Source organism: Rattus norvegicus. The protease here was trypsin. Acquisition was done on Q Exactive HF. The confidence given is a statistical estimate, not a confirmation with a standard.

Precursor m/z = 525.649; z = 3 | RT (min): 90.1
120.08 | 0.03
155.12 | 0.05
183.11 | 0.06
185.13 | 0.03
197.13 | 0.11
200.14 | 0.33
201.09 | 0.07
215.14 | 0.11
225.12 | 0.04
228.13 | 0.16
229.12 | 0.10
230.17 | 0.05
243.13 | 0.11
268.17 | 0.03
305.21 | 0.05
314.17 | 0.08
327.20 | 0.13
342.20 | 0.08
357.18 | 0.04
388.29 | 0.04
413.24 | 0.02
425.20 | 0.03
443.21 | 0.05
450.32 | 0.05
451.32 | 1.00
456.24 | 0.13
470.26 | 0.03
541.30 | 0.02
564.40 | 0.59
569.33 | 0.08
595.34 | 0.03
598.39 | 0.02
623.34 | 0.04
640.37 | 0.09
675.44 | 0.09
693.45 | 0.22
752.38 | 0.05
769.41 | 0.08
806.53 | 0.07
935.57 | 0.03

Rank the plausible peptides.
1. NLVELAELELK(+304.21) | 0.99

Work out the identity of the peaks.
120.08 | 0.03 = n/a
155.12 | 0.05 = n/a
183.11 | 0.06 = n/a
185.13 | 0.03 = internal-LA
197.13 | 0.11 = n/a
200.14 | 0.33 = a2
201.09 | 0.07 = internal-AE
215.14 | 0.11 = internal-EL-CO
225.12 | 0.04 = internal-EL-H2O
228.13 | 0.16 = b2
229.12 | 0.10 = internal-VE
230.17 | 0.05 = n/a
243.13 | 0.11 = internal-EL
268.17 | 0.03 = n/a
305.21 | 0.05 = intact tag
314.17 | 0.08 = internal-ELA
327.20 | 0.13 = b3
342.20 | 0.08 = internal-LVE
357.18 | 0.04 = n/a
388.29 | 0.04 = n/a
413.24 | 0.02 = internal-VELA
425.20 | 0.03 = n/a
443.21 | 0.05 = internal-ELAE
450.32 | 0.05 = n/a
451.32 | 1.00 = y1
456.24 | 0.13 = b4
470.26 | 0.03 = n/a
541.30 | 0.02 = n/a
564.40 | 0.59 = y2
569.33 | 0.08 = b5
595.34 | 0.03 = n/a
598.39 | 0.02 = n/a
623.34 | 0.04 = b6-NH3
640.37 | 0.09 = b6
675.44 | 0.09 = y3-H2O
693.45 | 0.22 = y3
752.38 | 0.05 = b7-NH3
769.41 | 0.08 = b7
806.53 | 0.07 = y4
935.57 | 0.03 = y5

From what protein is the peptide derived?
Sorting nexin (Snx6, F7FPM8), residues 384 to 394.

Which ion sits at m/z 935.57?
mz=935.57; ion=y5; description=the last 5 residues (ELELK), charge 1+

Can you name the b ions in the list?
b2, b3, b4, b5, b6 and b7.

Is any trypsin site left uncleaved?
None were missed.